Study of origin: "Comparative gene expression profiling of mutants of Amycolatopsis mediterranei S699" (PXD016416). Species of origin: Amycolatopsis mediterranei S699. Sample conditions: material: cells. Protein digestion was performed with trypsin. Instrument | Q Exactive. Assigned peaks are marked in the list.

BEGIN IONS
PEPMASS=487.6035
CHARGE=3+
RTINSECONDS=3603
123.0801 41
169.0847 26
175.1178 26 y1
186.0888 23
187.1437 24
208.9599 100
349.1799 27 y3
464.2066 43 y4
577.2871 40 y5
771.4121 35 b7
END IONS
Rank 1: ADTLKEILLDSSR
Est. probability: 0.90
Formula: C62H109N17O23 | Explained intensity: 44% | Source protein: Uncharacterized protein (RAM_00165, A0A9R0NQ29) | Neutral mass: 1459.789 Da